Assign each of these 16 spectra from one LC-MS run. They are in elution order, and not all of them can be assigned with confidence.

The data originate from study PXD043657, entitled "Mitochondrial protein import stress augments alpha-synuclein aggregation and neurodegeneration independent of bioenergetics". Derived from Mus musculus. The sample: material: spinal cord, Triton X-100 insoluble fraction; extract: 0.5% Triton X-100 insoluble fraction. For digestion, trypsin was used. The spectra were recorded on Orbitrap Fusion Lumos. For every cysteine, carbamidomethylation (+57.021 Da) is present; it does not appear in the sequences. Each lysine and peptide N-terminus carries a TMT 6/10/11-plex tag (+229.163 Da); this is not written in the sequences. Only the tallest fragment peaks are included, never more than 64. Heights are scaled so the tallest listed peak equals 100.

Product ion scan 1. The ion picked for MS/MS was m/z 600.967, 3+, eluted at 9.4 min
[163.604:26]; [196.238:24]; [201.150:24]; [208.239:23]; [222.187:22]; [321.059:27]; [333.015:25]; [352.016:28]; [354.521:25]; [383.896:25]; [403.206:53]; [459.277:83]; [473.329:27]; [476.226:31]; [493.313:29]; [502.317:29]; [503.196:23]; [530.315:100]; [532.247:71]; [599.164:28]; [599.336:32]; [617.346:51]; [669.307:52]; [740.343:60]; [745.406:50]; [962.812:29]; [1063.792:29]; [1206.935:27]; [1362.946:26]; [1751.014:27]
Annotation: y(3)+ +NNR (403.206); y(4)+ +E (532.247); y(5)+ +H (669.307); y(6)+ +A (740.343); b(2)+ +TQ (459.277); b(3)+ +A (530.315); b(4)+ +S (617.346); b(5)+ +Q (745.406); y(8)-H2O++ (476.226); b(4)-H2O+ (599.336); a(3)+ (502.317)
Peptide call: TQASQSTQAHENNR (prob. 0.99)
Mods: only the fixed ones
Bonds covered: 8 of 13
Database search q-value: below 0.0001
Neutral mass: 1799.879 Da
Order not fixed by the main ion series: T1-Q2, S6-Q8, N12-R14

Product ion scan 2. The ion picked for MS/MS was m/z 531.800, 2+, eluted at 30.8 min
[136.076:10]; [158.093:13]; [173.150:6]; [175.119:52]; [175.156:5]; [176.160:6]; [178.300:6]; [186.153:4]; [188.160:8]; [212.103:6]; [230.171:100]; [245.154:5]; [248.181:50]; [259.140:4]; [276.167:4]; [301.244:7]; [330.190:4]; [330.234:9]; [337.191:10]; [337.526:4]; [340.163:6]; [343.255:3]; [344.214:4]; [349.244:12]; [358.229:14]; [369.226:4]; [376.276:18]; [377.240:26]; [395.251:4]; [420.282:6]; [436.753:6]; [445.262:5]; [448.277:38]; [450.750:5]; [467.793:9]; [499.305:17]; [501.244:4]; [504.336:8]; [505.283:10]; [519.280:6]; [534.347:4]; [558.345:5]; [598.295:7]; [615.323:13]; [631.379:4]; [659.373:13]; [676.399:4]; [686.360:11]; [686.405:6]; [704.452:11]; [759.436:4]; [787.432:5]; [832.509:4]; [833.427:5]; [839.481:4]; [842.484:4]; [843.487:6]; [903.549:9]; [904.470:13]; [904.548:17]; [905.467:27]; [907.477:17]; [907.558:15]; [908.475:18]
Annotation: y(1)+ +R (175.119); y(2)+ +T (276.167); y(5)+ +PNQ (615.323); y(6)+ +A (686.360); b(1)+ +F (377.240); b(2)+ +A (448.277); b(4)+ +PN (659.373); b(5)+ +Q (787.432); y(1)-NH3+ (158.093); y(2)-NH3+ (259.140); y(4)-NH3+ (501.244); y(5)-NH3+ (598.295); a(1)+ (349.244); a(2)+ (420.282); a(4)+ (631.379); a(5)+ (759.436); int(PNQ) (340.163); tag ion (230.171)
Peptide call: FAPNQTR (prob. 0.99)
Mods: only the fixed ones
Bonds covered: 5 of 6
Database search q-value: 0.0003
Neutral mass: 1061.585 Da
Order not fixed by the main ion series: P3-N4

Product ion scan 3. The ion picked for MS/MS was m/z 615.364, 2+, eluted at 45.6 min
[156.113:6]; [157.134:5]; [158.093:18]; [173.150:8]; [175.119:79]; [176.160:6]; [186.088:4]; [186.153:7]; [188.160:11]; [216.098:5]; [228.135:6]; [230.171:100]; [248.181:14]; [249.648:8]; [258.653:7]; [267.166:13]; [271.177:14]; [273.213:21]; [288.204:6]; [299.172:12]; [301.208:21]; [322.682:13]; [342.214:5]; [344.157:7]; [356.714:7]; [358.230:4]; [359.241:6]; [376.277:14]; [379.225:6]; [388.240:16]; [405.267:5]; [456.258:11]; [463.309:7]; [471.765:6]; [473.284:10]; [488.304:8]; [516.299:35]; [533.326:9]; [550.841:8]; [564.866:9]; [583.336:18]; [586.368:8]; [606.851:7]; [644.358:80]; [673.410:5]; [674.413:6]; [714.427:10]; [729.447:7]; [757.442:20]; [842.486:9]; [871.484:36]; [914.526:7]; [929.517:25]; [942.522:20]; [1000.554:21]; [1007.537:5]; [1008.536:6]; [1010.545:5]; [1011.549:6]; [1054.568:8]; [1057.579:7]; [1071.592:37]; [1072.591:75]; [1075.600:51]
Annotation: y(1)+ +R (175.119); y(2)+ +L (288.204); y(3)+ +A (359.241); y(4)+ +N (473.284); y(5)+ +I (586.368); y(6)+ +Q (714.427); y(7)+ +Q (842.486); y(8)+ +S (929.517); b(1)+ +A (301.208); b(2)+ +S (388.240); b(3)+ +Q (516.299); b(4)+ +Q (644.358); b(5)+ +I (757.442); b(6)+ +N (871.484); b(7)+ +A (942.522); y(1)-NH3+ (158.093); y(2)-NH3+ (271.177); y(3)-NH3+ (342.214); y(4)-NH3+ (456.258); a(1)+ (273.213); a(3)+ (488.304); a(5)+ (729.447); a(7)+ (914.526); prec-NH3++ (606.851); int(NA) (186.088); int(SQ) (216.098); int(IN) (228.135); int(INA) (299.172); int(SQQ) (344.157); tag ion (230.171)
Peptide call: ASQQINALR (prob. 0.99)
Mods: only the fixed ones
Bonds covered: 8 of 8
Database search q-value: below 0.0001
Neutral mass: 1228.713 Da
Order not fixed by the main ion series: none

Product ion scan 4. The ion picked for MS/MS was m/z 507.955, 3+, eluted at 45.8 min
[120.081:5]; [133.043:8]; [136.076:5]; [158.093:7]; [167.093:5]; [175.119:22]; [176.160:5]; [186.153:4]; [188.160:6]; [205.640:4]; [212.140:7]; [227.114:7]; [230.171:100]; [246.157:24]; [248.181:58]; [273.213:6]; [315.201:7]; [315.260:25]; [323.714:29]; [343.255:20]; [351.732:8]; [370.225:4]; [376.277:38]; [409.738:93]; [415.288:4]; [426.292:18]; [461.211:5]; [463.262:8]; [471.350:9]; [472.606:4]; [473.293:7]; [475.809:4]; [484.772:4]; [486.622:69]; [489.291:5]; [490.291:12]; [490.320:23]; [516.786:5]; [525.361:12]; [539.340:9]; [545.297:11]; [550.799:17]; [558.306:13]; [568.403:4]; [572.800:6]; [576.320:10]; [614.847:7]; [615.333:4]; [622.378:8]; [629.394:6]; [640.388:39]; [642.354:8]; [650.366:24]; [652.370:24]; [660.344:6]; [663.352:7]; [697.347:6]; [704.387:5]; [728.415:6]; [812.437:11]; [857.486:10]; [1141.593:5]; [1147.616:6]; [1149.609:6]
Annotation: y(1)+ +K (376.277); y(2)+ +N (490.320); y(3)++ +R (323.714); y(5)++ +GD (409.738); y(7)++ +VD (516.786); b(1)+ +L (343.255); b(2)+ +M[+15.9949] (490.291); b(4)+ +VD (704.387); y(2)-NH3+ (473.293); y(3)-NH3+ (629.394); y(3)-NH3++ (315.201); b(2)-CH4SO+ (426.292); b(3)-CH4SO+ (525.361); b(4)-CH4SO+ (640.388); b(6)-CH4SO+ (812.437); a(1)+ (315.260); prec-CH4SO+++ (486.622); tag ion (230.171)
Peptide call: LM[+15.9949]VDGDRNK (prob. 0.99)
Mods: oxidation on M2
Bonds covered: 6 of 8
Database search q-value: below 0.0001
Neutral mass: 1520.843 Da
Order not fixed by the main ion series: V3-D4, G5-D6

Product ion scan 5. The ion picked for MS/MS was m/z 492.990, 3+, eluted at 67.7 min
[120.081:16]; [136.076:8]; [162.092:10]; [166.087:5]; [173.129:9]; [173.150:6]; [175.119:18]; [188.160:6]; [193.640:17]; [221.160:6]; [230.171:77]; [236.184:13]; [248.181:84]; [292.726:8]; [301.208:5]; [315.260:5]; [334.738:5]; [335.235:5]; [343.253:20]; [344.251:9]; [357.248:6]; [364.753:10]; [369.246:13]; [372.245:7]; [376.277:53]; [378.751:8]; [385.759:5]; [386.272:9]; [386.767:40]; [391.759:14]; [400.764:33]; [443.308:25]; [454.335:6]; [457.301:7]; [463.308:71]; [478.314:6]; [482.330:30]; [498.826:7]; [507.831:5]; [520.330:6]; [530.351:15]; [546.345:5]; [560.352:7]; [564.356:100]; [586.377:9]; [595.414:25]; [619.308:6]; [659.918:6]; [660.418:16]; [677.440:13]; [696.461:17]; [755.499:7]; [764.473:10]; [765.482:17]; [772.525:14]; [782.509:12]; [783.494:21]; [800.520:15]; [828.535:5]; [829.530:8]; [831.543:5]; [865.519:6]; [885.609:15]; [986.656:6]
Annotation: y(1)+ +K (376.277); y(2)+ +S (463.308); y(3)+ +T (564.356); y(4)+ +I (677.440); y(5)+ +S (764.473); y(6)+ +T (865.519); y(8)++ +LL (546.345); b(1)+ +R (386.272); b(1)++ (193.640); b(4)++ +LLT (357.248); b(5)+ +S (800.520); b(5)++ (400.764); b(6)++ +I (457.301); b(7)++ +T (507.831); y(4)-NH3+ (660.418); b(2)-NH3+ (482.330); b(3)-NH3+ (595.414); b(4)-NH3+ (696.461); b(5)-H2O+ (782.509); b(5)-NH3+ (783.494); b(5)-H2O++ (391.759); b(7)-H2O++ (498.826); a(5)+ (772.525); tag ion (230.171)
Peptide call: RLLTSITSK (prob. 0.99)
Mods: only the fixed ones
Bonds covered: 7 of 8
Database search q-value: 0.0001
Neutral mass: 1475.948 Da
Order not fixed by the main ion series: none

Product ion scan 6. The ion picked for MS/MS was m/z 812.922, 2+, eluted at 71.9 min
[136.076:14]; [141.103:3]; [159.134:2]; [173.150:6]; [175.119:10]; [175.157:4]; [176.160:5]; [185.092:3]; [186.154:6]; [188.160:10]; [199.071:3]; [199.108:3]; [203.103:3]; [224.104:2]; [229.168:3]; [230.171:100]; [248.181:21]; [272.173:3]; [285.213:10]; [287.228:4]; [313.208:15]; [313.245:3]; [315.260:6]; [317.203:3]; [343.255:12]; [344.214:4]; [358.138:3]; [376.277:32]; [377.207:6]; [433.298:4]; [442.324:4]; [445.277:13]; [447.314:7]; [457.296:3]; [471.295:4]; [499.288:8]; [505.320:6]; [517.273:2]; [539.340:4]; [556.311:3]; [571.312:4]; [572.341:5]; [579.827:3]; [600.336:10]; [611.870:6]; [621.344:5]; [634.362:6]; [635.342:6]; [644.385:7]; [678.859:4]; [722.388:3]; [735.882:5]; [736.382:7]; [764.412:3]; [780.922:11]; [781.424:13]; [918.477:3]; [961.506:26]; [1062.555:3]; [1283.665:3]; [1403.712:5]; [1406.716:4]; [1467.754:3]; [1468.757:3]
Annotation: y(1)+ +K (376.277); y(2)+ +E (505.320); y(3)+ +E (634.362); y(6)+ +PTE (961.506); y(7)+ +T (1062.555); b(1)+ +M[+15.9949] (377.207); b(2)-CH4SO+ (499.288); b(3)-CH4SO+ (600.336); prec-CH4SO++ (780.922); tag ion (230.171); prec-CH4SO++ 13C (781.424)
Peptide call: M[+15.9949]WTPTEEEK (prob. 0.99)
Mods: oxidation on M1
Bonds covered: 6 of 8
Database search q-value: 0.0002
Neutral mass: 1623.829 Da
Order not fixed by the main ion series: P4-E6

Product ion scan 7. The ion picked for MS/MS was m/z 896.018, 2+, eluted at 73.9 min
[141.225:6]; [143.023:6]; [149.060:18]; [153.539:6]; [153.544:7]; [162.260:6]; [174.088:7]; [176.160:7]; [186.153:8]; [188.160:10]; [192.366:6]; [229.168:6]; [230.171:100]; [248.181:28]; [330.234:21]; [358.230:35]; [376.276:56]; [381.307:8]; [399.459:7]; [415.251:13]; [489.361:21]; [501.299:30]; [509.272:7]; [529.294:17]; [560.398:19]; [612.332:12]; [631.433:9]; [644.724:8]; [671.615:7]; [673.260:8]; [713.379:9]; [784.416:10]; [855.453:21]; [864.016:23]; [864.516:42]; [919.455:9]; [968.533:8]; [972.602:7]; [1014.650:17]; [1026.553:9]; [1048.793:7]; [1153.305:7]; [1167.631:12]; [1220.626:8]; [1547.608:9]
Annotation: y(1)+ +K (376.276); y(2)+ +L (489.361); y(3)+ +A (560.398); y(4)+ +A (631.433); y(8)+ (1014.650); b(1)+ +Q (358.230); b(2)+ +G (415.251); b(3)+ +N (529.294); b(7)+ (919.455); b(4)-CH4SO+ (612.332); b(5)-CH4SO+ (713.379); b(6)-CH4SO+ (784.416); b(7)-CH4SO+ (855.453); b(8)-CH4SO+ (968.533); b(10)-CH4SO+ (1167.631); a(1)+ (330.234); a(3)+ (501.299); prec-CH4SO++ (864.016); tag ion (230.171); prec-CH4SO++ 13C (864.516)
Peptide call: QGNM[+15.9949]TAALQAALK (prob. 0.99)
Mods: oxidation on M4
Bonds covered: 9 of 12
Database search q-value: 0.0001
Neutral mass: 1790.021 Da
Order not fixed by the main ion series: M4-T5, L8-Q9

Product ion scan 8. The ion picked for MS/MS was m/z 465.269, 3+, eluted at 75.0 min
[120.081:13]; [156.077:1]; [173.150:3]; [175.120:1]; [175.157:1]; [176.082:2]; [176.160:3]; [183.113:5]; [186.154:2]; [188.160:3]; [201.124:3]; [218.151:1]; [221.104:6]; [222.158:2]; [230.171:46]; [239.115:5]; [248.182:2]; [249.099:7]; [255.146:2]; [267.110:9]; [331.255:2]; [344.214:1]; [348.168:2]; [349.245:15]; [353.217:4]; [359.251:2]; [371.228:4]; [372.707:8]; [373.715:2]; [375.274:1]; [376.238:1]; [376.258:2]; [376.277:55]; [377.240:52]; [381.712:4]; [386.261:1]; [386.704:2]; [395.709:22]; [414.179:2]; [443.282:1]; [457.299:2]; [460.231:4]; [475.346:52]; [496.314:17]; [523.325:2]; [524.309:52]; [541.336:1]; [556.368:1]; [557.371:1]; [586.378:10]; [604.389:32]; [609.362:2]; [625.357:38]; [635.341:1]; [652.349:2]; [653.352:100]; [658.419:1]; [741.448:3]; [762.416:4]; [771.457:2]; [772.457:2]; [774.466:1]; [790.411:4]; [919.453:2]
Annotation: y(1)+ +K (376.277); y(2)+ +V (475.346); y(3)+ +E (604.389); y(4)+ +H (741.448); y(4)++ (371.228); b(1)+ +F (377.240); b(2)+ +F (524.309); b(3)+ +E (653.352); b(4)+ +H (790.411); b(4)++ (395.709); b(5)+ +E (919.453); b(5)++ (460.231); y(1)-NH3+ (359.251); y(3)-H2O+ (586.378); b(3)-H2O+ (635.341); b(4)-H2O++ (386.704); a(1)+ (349.245); a(2)+ (496.314); a(3)+ (625.357); a(4)+ (762.416); int(EH-CO) (239.115); int(EH-H2O) (249.099); int(EH) (267.110); int(FEH) (414.179); Imm-F (120.081); tag ion (230.171)
Peptide call: FFEHEVK (prob. 0.99)
Mods: only the fixed ones
Bonds covered: 6 of 6
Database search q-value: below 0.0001
Neutral mass: 1392.785 Da
Order not fixed by the main ion series: none

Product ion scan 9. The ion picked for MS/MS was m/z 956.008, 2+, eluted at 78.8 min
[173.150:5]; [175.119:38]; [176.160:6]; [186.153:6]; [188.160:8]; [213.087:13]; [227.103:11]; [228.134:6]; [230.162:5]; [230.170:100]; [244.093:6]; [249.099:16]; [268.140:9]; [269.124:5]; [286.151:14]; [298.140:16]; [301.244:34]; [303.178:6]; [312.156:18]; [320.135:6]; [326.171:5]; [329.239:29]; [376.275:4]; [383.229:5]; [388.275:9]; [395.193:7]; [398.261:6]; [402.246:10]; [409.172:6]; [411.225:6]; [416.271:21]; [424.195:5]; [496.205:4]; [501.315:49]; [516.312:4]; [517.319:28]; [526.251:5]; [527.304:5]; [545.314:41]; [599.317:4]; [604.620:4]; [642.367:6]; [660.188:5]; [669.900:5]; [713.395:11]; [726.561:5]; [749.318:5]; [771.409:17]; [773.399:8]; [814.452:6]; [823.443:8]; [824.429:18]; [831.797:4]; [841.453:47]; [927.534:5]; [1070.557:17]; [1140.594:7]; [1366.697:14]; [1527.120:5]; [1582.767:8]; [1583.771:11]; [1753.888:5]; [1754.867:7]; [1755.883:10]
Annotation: y(1)+ +R (175.119); y(2)+ +Q (303.178); y(3)+ +V (402.246); y(4)+ +V (501.315); y(6)+ +PD (713.395); y(7)+ +Q (841.453); y(10)+ +AID (1140.594); y(12)+ +PE (1366.697); y(14)+ +SE (1582.767); b(1)+ +V (329.239); b(2)+ +S (416.271); b(3)+ +E (545.314); b(4)+ +P (642.367); b(5)+ +E (771.409); b(8)+ +AID (1070.557); y(2)-NH3+ (286.151); y(5)-NH3+ (599.317); y(7)-H2O+ (823.443); b(2)-H2O+ (398.261); b(3)-H2O+ (527.304); b(6)-H2O+ (824.429); a(1)+ (301.244); a(2)+ (388.275); a(3)+ (517.319); int(PD) (213.087); int(EP) (227.103); int(VQ) (228.134); int(DQ) (244.093); int(PEA) (298.140); int(PDV) (312.156); int(PEAI) (411.225); int(PEAID) (526.251); tag ion (230.170); y(14)+ 13C (1583.771)
Peptide call: VSEPEAIDQPDVVQR (prob. 0.98)
Mods: only the fixed ones
Bonds covered: 11 of 14
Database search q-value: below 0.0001
Neutral mass: 1910.001 Da
Order not fixed by the main ion series: A6-D8, P10-D11

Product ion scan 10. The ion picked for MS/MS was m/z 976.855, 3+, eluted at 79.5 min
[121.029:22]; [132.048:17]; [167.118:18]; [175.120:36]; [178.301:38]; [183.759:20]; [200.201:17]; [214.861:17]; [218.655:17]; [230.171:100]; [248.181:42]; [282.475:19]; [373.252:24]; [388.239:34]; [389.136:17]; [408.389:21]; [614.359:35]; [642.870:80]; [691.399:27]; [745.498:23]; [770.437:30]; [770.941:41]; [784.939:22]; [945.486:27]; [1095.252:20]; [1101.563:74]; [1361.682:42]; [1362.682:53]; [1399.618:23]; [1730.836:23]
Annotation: y(1)+ +R (175.120); y(10)+ (1101.563); y(12)+ +PY (1361.682); b(2)+ +TG (388.239); b(3)+ +K (745.498); b(3)++ (373.252); b(8)++ (614.359); b(9)++ +G (642.870); b(10)++ +P (691.399); tag ion (230.171); y(12)+ 13C (1362.682)
Peptide call: TGKPEAQGGPWPYPSSQTQQAVR (prob. 0.90)
Mods: only the fixed ones
Bonds covered: 8 of 22
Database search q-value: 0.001
Neutral mass: 2927.543 Da
Order not fixed by the main ion series: T1-G2, P4-G8, P12-Y13, P14-V22

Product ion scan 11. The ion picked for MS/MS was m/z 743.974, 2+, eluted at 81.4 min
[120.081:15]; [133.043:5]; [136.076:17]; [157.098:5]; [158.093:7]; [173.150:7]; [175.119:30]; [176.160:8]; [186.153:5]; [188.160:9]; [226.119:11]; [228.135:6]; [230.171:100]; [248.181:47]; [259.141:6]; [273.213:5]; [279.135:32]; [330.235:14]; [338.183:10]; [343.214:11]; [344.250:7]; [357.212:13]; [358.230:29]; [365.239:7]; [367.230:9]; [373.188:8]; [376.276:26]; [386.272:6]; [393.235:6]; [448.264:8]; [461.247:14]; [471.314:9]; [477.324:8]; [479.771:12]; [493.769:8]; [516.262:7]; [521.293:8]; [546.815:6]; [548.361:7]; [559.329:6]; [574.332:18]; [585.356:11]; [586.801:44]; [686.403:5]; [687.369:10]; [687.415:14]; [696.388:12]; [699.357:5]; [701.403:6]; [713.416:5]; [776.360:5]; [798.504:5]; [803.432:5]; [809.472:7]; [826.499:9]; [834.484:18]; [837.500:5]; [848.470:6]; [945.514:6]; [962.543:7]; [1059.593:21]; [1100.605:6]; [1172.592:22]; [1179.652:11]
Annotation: y(1)+ +K (376.276); y(2)+ +T (477.324); y(3)+ +A (548.361); b(1)+ +Q (358.230); b(2)+ +I (471.314); b(3)+ +N (585.356); b(5)+ +IQ (826.499); b(5)-NH3+ (809.472); a(1)+ (330.235); a(5)+ (798.504); tag ion (230.171)
Peptide call: QINIQLATK (prob. 0.80); else QINQILATK (prob. 0.10)
Neutral mass: 1485.933 Da

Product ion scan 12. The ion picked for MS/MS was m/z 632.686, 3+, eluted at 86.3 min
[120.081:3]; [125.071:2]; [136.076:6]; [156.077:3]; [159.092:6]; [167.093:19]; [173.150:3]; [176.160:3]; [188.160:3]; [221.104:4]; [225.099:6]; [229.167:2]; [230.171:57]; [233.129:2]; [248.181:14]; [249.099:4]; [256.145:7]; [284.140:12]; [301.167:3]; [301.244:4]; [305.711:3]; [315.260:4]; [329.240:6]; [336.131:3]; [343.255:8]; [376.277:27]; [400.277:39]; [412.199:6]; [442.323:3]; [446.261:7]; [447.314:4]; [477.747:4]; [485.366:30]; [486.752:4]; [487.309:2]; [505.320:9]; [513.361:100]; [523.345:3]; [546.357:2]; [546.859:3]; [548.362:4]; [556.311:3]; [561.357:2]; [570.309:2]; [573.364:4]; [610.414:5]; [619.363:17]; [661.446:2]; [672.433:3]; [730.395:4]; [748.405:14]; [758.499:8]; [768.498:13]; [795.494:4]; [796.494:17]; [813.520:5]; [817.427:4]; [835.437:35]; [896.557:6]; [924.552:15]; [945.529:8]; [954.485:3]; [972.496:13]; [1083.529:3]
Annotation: y(1)+ +K (376.277); y(2)+ +E (505.320); y(3)+ +N (619.363); y(4)+ +E (748.405); y(5)+ +S (835.437); y(6)+ +H (972.496); y(6)++ (486.752); b(1)+ +L (343.255); b(2)+ +G (400.277); b(3)+ +I (513.361); b(4)+ +P (610.414); b(5)+ +W (796.494); b(6)+ +Q (924.552); y(2)-H2O+ (487.309); y(4)-H2O+ (730.395); y(5)-H2O+ (817.427); y(6)-H2O+ (954.485); y(6)-H2O++ (477.747); y(7)-NH3+ (1083.529); a(1)+ (315.260); a(3)+ (485.366); a(5)+ (768.498); a(6)+ (896.557); int(HS) (225.099); int(PW-CO) (256.145); int(PW) (284.140); int(PWQ) (412.199); Imm-W (159.092); tag ion (230.171)
Peptide call: LGIPWQHSENEK (prob. 0.99)
Mods: only the fixed ones
Bonds covered: 11 of 11
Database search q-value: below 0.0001
Neutral mass: 1895.036 Da
Order not fixed by the main ion series: none

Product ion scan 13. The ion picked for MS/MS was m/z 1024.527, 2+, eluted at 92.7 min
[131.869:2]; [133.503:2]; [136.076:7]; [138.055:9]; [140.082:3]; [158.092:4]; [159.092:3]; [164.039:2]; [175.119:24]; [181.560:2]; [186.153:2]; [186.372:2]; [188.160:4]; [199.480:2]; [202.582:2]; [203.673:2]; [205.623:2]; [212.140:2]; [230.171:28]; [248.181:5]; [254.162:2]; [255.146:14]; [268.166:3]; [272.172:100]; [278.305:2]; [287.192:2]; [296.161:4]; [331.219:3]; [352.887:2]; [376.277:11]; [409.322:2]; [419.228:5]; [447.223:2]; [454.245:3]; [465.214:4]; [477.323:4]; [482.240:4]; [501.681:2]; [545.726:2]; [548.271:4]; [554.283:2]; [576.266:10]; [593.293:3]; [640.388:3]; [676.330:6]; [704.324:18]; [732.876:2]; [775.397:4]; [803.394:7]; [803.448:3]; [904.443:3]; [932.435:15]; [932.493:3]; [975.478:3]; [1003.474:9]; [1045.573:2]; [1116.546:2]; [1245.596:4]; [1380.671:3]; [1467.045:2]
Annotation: y(1)+ +K (376.277); y(2)+ +T (477.323); y(3)+ +Y (640.388); y(4)+ +Y (803.448); y(5)+ +E (932.493); y(6)+ +I (1045.573); b(1)+ +G (287.192); b(2)+ +C (447.223); b(3)+ +E (576.266); b(4)+ +Q (704.324); b(5)+ +V (803.394); b(6)+ +E (932.435); b(7)+ +A (1003.474); b(8)+ +I (1116.546); b(9)+ +E (1245.596); a(2)+ (419.228); a(3)+ (548.271); a(4)+ (676.330); a(5)+ (775.397); a(6)+ (904.443); a(7)+ (975.478); Imm-Y (136.076); tag ion (230.171)
Peptide call: GCEQVEAIEYYTK (prob. 0.99)
Mods: only the fixed ones
Bonds covered: 12 of 12
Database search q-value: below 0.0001
Neutral mass: 2047.039 Da
Order not fixed by the main ion series: none

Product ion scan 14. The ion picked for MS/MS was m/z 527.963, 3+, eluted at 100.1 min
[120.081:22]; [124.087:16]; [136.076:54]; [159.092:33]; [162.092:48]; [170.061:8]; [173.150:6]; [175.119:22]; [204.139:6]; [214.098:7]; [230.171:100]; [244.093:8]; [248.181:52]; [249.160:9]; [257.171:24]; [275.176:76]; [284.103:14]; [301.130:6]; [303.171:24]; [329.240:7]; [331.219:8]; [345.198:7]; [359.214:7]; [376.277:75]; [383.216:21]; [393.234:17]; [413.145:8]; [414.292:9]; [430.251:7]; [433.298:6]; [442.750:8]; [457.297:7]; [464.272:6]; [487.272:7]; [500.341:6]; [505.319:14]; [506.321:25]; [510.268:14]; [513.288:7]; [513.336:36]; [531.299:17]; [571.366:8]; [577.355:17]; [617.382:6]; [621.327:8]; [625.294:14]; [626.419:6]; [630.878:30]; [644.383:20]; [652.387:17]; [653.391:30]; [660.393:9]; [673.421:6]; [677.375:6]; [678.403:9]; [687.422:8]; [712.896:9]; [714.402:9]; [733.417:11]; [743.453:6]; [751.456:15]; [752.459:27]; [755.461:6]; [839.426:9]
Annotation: y(1)+ +R (175.119); y(4)+ +FTS (510.268); y(5)+ +D (625.294); y(7)+ +TL (839.426); b(2)+ +AE (430.251); b(3)+ +T (531.299); b(4)+ +L (644.383); b(5)+ +V (743.453); b(3)-H2O+ (513.288); Imm-F (120.081); tag ion (230.171)
Peptide call: AETLVTLDFTSR (prob. 0.90)
Mods: only the fixed ones
Bonds covered: 7 of 11
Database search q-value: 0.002
Neutral mass: 1580.867 Da
Order not fixed by the main ion series: A1-E2, T6-L7, F9-S11

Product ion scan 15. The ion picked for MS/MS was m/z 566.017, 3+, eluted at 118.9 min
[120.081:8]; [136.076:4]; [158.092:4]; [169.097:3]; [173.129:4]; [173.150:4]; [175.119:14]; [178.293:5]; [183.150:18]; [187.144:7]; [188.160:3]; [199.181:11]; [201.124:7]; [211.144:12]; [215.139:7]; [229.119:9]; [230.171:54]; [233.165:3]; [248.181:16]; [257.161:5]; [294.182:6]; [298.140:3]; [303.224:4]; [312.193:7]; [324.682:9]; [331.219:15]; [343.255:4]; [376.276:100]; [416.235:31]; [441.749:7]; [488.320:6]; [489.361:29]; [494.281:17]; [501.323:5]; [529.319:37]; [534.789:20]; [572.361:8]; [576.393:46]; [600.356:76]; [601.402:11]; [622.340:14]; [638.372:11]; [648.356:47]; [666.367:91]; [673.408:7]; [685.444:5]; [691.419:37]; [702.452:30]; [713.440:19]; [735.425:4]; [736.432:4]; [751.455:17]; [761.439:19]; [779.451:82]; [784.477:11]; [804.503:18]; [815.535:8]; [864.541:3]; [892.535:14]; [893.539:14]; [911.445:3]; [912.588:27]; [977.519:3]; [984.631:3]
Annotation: y(1)+ +K (376.276); y(2)+ +I (489.361); y(3)+ +S (576.393); y(4)+ +D (691.419); y(5)+ +L (804.503); b(1)+ +T (331.219); b(2)+ +Y (494.281); b(4)+ +AT (666.367); b(5)+ +L (779.451); b(6)+ +I (892.535); y(4)-H2O+ (673.408); b(4)-H2O+ (648.356); b(5)-H2O+ (761.439); a(1)+ (303.224); a(4)+ (638.372); a(5)+ (751.455); a(6)+ (864.541); int(SI-CO) (173.129); int(TL-CO) (187.144); int(SI) (201.124); int(TL) (215.139); int(LD) (229.119); Imm-Y (136.076); tag ion (230.171); b(6)+ 13C (893.539)
Peptide call: TYATLILDSIK (prob. 0.99)
Mods: only the fixed ones
Bonds covered: 9 of 10
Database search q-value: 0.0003
Neutral mass: 1695.029 Da
Order not fixed by the main ion series: A3-T4
Further peaks fit a co-eluting peptide: ADIAIAPLTITLVR, 3+, precursor 566.03. Ions: y(1)+ (175.119); b(2)+ (416.235); y(4)+ (488.320); b(3)+ (529.319); b(4)+ (600.356); y(5)+ (601.402); y(6)+ (702.452); b(5)+ (713.440); b(6)+ (784.477); y(7)+ (815.535); y(8)+ (912.588)

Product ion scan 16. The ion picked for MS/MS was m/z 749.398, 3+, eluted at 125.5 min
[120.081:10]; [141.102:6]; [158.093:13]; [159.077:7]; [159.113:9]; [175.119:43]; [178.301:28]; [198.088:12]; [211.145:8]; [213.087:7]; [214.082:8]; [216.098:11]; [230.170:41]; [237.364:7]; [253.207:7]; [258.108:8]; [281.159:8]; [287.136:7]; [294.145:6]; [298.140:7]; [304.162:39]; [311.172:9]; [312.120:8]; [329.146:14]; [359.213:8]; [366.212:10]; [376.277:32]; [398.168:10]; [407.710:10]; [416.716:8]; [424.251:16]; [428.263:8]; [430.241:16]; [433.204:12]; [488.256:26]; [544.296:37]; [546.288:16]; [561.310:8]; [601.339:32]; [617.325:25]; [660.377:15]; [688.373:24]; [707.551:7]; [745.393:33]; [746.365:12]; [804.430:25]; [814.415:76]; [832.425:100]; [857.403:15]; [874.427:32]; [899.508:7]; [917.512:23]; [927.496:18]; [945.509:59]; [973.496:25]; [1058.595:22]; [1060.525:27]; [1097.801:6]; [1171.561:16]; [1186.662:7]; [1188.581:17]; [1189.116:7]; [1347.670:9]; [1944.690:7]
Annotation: y(1)+ +R (175.119); y(2)+ +E (304.162); y(3)+ +E (433.204); y(4)+ +L (546.288); y(5)+ +A (617.325); y(6)+ +E (746.365); y(7)+ +Q (874.427); y(8)+ +V (973.496); y(9)+ +S (1060.525); y(10)+ +Q (1188.581); b(1)+ +E (359.213); b(2)+ +E (488.256); b(3)+ +L (601.339); b(4)+ +S (688.373); b(5)+ +G (745.393); b(6)+ +S (832.425); b(7)+ +L (945.509); b(8)+ +L (1058.595); b(9)+ +Q (1186.662); y(1)-NH3+ (158.093); y(2)-NH3+ (287.136); y(7)-NH3+ (857.403); y(10)-NH3+ (1171.561); b(6)-H2O+ (814.415); b(7)-H2O+ (927.496); a(4)+ (660.377); a(6)+ (804.430); a(7)+ (917.512); int(QS-H2O) (198.088); int(QS) (216.098); int(QE) (258.108); int(QEA) (329.146); tag ion (230.170)
Peptide call: EELSGSLLQSVQEALEER (prob. 0.99)
Mods: only the fixed ones
Bonds covered: 17 of 17
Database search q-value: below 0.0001
Neutral mass: 2245.172 Da
Order not fixed by the main ion series: none